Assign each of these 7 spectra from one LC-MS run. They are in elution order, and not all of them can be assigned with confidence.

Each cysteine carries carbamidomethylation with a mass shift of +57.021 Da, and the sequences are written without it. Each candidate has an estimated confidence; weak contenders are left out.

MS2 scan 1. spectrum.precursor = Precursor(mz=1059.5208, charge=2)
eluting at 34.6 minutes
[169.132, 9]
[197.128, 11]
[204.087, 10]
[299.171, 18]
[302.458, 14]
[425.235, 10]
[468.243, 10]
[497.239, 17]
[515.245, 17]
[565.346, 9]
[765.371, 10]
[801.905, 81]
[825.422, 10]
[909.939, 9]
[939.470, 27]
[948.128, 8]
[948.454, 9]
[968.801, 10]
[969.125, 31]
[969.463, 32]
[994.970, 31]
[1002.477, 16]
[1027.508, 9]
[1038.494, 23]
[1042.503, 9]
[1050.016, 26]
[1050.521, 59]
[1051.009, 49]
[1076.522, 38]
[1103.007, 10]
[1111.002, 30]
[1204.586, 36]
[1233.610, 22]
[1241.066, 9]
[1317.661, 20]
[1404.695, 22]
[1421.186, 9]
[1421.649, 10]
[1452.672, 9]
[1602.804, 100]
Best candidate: LGQSEPTSLQHNMEVYRK via the M+1 peak
Confidence: 99%
Intensity explained: 57%
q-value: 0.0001
Residues whose order the peaks leave open: G2-Q3, S4-E5, P6-T7, M13-E14, V15-K18
Matched peaks:
[169.132, 9] = ?
[197.128, 11] = ?
[204.087, 10] = ?
[299.171, 18] = b3
[302.458, 14] = ?
[425.235, 10] = ?
[468.243, 10] = ?
[497.239, 17] = b5-H2O
[515.245, 17] = b5
[565.346, 9] = y4
[765.371, 10] = ?
[801.905, 81] = y13^2
[825.422, 10] = y6
[909.939, 9] = y15^2
[939.470, 27] = y7
[948.128, 8] = ?
[948.454, 9] = ?
[968.801, 10] = ?
[969.125, 31] = ?
[969.463, 32] = ?
[994.970, 31] = ?
[1002.477, 16] = y17^2
[1027.508, 9] = ?
[1038.494, 23] = ?
[1042.503, 9] = ?
[1050.016, 26] = prec-H2O^2
[1050.521, 59] = prec-NH3^2
[1051.009, 49] = ?
[1076.522, 38] = y8
[1103.007, 10] = ?
[1111.002, 30] = ?
[1204.586, 36] = y9
[1233.610, 22] = ?
[1241.066, 9] = ?
[1317.661, 20] = y10
[1404.695, 22] = y11
[1421.186, 9] = ?
[1421.649, 10] = ?
[1452.672, 9] = ?
[1602.804, 100] = y13

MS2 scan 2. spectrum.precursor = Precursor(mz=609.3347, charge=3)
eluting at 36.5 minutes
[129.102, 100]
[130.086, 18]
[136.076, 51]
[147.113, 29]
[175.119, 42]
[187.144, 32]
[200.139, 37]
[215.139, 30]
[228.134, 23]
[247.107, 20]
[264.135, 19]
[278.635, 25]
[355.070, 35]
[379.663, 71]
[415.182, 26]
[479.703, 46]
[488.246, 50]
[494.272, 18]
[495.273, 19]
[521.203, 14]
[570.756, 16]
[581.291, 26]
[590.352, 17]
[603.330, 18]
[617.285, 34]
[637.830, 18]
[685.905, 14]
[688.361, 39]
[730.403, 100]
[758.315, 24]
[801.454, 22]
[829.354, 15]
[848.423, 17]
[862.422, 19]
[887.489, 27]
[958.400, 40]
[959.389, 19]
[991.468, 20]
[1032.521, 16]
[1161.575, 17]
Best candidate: QYYTLLNKAPAHLHR via the M+1 peak
Confidence: 60%
Matched peaks:
[129.102, 100] = ?
[130.086, 18] = ?
[136.076, 51] = Imm-Y
[147.113, 29] = ?
[175.119, 42] = y1
[187.144, 32] = ?
[200.139, 37] = ?
[215.139, 30] = ?
[228.134, 23] = ?
[247.107, 20] = ?
[264.135, 19] = a2
[278.635, 25] = ?
[355.070, 35] = ?
[379.663, 71] = ?
[415.182, 26] = ?
[479.703, 46] = ?
[488.246, 50] = ?
[494.272, 18] = ?
[495.273, 19] = ?
[521.203, 14] = ?
[570.756, 16] = ?
[581.291, 26] = ?
[590.352, 17] = ?
[603.330, 18] = prec-NH3^3
[617.285, 34] = ?
[637.830, 18] = ?
[685.905, 14] = y12^2
[688.361, 39] = ?
[730.403, 100] = y6
[758.315, 24] = ?
[801.454, 22] = y7
[829.354, 15] = ?
[848.423, 17] = ?
[862.422, 19] = ?
[887.489, 27] = ?
[958.400, 40] = ?
[959.389, 19] = ?
[991.468, 20] = ?
[1032.521, 16] = ?
[1161.575, 17] = ?

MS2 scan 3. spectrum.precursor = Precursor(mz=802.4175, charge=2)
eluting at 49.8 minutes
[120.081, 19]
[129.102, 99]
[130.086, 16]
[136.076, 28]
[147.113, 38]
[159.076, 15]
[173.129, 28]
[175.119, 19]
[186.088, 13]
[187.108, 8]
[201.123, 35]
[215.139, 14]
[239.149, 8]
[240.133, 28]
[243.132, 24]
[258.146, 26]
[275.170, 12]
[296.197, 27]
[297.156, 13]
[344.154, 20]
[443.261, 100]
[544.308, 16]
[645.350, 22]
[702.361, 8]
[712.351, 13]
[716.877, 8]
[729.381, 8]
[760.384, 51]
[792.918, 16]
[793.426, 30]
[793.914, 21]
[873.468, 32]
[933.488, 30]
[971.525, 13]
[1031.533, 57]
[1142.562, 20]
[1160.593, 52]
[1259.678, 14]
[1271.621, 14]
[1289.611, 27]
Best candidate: LSIEEGTIDTTPAQK via the M+1 peak
Confidence: 99%
Intensity explained: 76%
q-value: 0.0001
Residues whose order the peaks leave open: L1-S2, G6-T7, P12-A13
Matched peaks:
[120.081, 19] = ?
[129.102, 99] = y1-H2O
[130.086, 16] = y1-NH3
[136.076, 28] = ?
[147.113, 38] = y1
[159.076, 15] = int(GT)
[173.129, 28] = a2
[175.119, 19] = ?
[186.088, 13] = ?
[187.108, 8] = ?
[201.123, 35] = b2
[215.139, 14] = int(TI)
[239.149, 8] = ?
[240.133, 28] = ?
[243.132, 24] = int(IE)
[258.146, 26] = y2-NH3
[275.170, 12] = y2
[296.197, 27] = b3-H2O
[297.156, 13] = int(PAQ)
[344.154, 20] = ?
[443.261, 100] = y4
[544.308, 16] = y5
[645.350, 22] = y6
[702.361, 8] = ?
[712.351, 13] = b7-H2O
[716.877, 8] = ?
[729.381, 8] = ?
[760.384, 51] = y7
[792.918, 16] = prec-H2O^2
[793.426, 30] = prec-H2O^2 iso1
[793.914, 21] = ?
[873.468, 32] = y8
[933.488, 30] = ?
[971.525, 13] = ?
[1031.533, 57] = y10
[1142.562, 20] = b11-H2O
[1160.593, 52] = y11
[1259.678, 14] = ?
[1271.621, 14] = y12-H2O
[1289.611, 27] = y12

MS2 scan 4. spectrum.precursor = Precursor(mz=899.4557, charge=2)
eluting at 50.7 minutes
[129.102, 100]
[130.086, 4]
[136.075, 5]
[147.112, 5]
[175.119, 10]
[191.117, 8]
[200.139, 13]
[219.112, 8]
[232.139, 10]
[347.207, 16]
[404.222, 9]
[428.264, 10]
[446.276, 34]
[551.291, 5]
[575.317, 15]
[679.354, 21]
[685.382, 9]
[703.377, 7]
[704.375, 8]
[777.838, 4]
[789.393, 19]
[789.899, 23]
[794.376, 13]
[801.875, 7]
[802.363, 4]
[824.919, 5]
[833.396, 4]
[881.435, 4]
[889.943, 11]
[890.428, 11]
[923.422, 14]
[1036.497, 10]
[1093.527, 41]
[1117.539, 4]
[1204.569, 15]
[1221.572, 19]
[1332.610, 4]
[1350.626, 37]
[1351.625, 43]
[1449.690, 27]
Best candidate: FAKVEQGLEDQFATGR via the M+2 peak
Confidence: 99%
Intensity explained: 75%
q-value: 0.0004
Residues whose order the peaks leave open: A13-T14
Matched peaks:
[129.102, 100] = ?
[130.086, 4] = ?
[136.075, 5] = ?
[147.112, 5] = ?
[175.119, 10] = y1
[191.117, 8] = a2
[200.139, 13] = int(AK)
[219.112, 8] = b2
[232.139, 10] = y2
[347.207, 16] = b3
[404.222, 9] = y4
[428.264, 10] = b4-H2O
[446.276, 34] = b4
[551.291, 5] = y5
[575.317, 15] = b5
[679.354, 21] = y6
[685.382, 9] = ?
[703.377, 7] = b6
[704.375, 8] = b6 iso1
[777.838, 4] = ?
[789.393, 19] = y14^2
[789.899, 23] = y14^2 iso1
[794.376, 13] = y7
[801.875, 7] = ?
[802.363, 4] = ?
[824.919, 5] = y15^2
[833.396, 4] = ?
[881.435, 4] = ?
[889.943, 11] = prec-NH3^2
[890.428, 11] = ?
[923.422, 14] = y8
[1036.497, 10] = y9
[1093.527, 41] = y10
[1117.539, 4] = b10
[1204.569, 15] = y11-NH3
[1221.572, 19] = y11
[1332.610, 4] = y12-H2O
[1350.626, 37] = y12
[1351.625, 43] = y12 iso1
[1449.690, 27] = y13

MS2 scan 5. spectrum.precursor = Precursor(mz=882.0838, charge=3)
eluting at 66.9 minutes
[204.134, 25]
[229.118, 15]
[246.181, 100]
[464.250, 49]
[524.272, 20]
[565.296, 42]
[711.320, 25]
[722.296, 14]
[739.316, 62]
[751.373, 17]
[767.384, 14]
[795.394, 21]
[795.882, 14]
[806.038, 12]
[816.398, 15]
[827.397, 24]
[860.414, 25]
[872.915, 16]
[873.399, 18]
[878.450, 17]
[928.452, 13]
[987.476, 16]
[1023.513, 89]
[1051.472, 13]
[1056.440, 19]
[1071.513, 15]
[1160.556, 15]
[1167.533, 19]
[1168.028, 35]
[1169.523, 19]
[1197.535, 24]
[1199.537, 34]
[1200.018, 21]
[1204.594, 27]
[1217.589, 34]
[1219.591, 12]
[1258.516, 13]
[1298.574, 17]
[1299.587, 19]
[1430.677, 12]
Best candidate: LDNCYFKDIFIYHM(ox)KDYDVK via the M+1 peak
Confidence: 80%
Matched peaks:
[204.134, 25] = ?
[229.118, 15] = b2
[246.181, 100] = y2
[464.250, 49] = ?
[524.272, 20] = y4
[565.296, 42] = ?
[711.320, 25] = ?
[722.296, 14] = ?
[739.316, 62] = ?
[751.373, 17] = ?
[767.384, 14] = y6
[795.394, 21] = ?
[795.882, 14] = ?
[806.038, 12] = ?
[816.398, 15] = ?
[827.397, 24] = ?
[860.414, 25] = prec-CH4SO^3
[872.915, 16] = ?
[873.399, 18] = ?
[878.450, 17] = ?
[928.452, 13] = ?
[987.476, 16] = ?
[1023.513, 89] = ?
[1051.472, 13] = y8
[1056.440, 19] = b8
[1071.513, 15] = ?
[1160.556, 15] = ?
[1167.533, 19] = ?
[1168.028, 35] = ?
[1169.523, 19] = b9
[1197.535, 24] = y9-NH3
[1199.537, 34] = b18^2
[1200.018, 21] = ?
[1204.594, 27] = ?
[1217.589, 34] = ?
[1219.591, 12] = ?
[1258.516, 13] = ?
[1298.574, 17] = b10-H2O
[1299.587, 19] = b10-NH3
[1430.677, 12] = ?

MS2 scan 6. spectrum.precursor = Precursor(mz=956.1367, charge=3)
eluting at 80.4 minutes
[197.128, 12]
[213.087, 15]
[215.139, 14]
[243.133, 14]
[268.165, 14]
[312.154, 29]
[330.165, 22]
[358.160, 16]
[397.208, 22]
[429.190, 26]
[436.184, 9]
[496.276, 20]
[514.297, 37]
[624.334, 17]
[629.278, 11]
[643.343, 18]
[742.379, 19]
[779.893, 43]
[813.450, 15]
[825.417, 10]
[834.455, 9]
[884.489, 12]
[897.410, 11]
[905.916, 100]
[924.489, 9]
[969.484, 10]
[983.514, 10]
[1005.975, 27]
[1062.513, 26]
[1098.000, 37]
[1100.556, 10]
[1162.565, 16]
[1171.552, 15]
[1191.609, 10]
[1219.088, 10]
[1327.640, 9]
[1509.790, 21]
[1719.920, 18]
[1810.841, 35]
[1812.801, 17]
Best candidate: IEDALEALTVPVNDVDSDRTYLCEK via the M+1 peak
Confidence: 90%
Intensity explained: 46%
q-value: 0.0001
Residues whose order the peaks leave open: I1-E2, E6-A7, T9-V10, P11-D16, S17-D18, R19-L22, C23-K25
Matched peaks:
[197.128, 12] = int(VP)
[213.087, 15] = ?
[215.139, 14] = a2
[243.133, 14] = b2
[268.165, 14] = ?
[312.154, 29] = ?
[330.165, 22] = a3
[358.160, 16] = b3
[397.208, 22] = ?
[429.190, 26] = b4
[436.184, 9] = y3
[496.276, 20] = ?
[514.297, 37] = ?
[624.334, 17] = ?
[629.278, 11] = ?
[643.343, 18] = ?
[742.379, 19] = ?
[779.893, 43] = ?
[813.450, 15] = ?
[825.417, 10] = ?
[834.455, 9] = ?
[884.489, 12] = ?
[897.410, 11] = y15-NH3^2
[905.916, 100] = y15^2
[924.489, 9] = ?
[969.484, 10] = y7
[983.514, 10] = ?
[1005.975, 27] = y17^2
[1062.513, 26] = y18^2
[1098.000, 37] = ?
[1100.556, 10] = ?
[1162.565, 16] = y20^2
[1171.552, 15] = y9
[1191.609, 10] = ?
[1219.088, 10] = y21^2
[1327.640, 9] = ?
[1509.790, 21] = ?
[1719.920, 18] = ?
[1810.841, 35] = y15
[1812.801, 17] = ?

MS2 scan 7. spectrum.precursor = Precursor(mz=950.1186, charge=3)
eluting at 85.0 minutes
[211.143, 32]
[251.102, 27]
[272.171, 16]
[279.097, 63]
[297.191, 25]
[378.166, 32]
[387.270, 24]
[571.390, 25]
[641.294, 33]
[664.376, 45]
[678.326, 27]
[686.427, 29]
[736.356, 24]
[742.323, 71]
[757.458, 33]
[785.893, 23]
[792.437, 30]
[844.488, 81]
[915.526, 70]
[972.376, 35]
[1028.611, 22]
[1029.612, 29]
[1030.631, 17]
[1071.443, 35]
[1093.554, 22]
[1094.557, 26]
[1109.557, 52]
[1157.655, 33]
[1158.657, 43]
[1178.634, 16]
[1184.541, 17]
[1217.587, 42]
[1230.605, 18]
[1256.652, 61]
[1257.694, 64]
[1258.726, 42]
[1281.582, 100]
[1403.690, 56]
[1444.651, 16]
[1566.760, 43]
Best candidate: HGGLSLVQTTDFFYPLVDDPYMM(ox)GK via the M+1 peak
Confidence: 45%
Competing matches: HGGLSLVQTTDFFYPLVDDPYM(ox)MGK via the M+1 peak (confidence 40%)
The peaks do not settle the modification site.
Matched peaks for the leading candidate:
[211.143, 32] = ?
[251.102, 27] = ?
[272.171, 16] = ?
[279.097, 63] = ?
[297.191, 25] = ?
[378.166, 32] = ?
[387.270, 24] = ?
[571.390, 25] = ?
[641.294, 33] = y11^2
[664.376, 45] = b7
[678.326, 27] = y6-CH4SO
[686.427, 29] = ?
[736.356, 24] = ?
[742.323, 71] = y6
[757.458, 33] = ?
[785.893, 23] = ?
[792.437, 30] = b8
[844.488, 81] = ?
[915.526, 70] = ?
[972.376, 35] = y8
[1028.611, 22] = ?
[1029.612, 29] = ?
[1030.631, 17] = ?
[1071.443, 35] = y9
[1093.554, 22] = ?
[1094.557, 26] = ?
[1109.557, 52] = b11
[1157.655, 33] = ?
[1158.657, 43] = ?
[1178.634, 16] = ?
[1184.541, 17] = y10
[1217.587, 42] = y11-CH4SO
[1230.605, 18] = ?
[1256.652, 61] = ?
[1257.694, 64] = ?
[1258.726, 42] = ?
[1281.582, 100] = y11
[1403.690, 56] = b13
[1444.651, 16] = y12
[1566.760, 43] = b14

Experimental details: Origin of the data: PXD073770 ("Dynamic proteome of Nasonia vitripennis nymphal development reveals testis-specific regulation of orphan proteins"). organism=Nasonia vitripennis. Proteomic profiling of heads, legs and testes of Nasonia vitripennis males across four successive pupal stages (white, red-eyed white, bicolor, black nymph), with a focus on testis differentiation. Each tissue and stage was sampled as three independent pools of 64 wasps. The digesting enzyme was trypsin. The instrument was Q Exactive HF.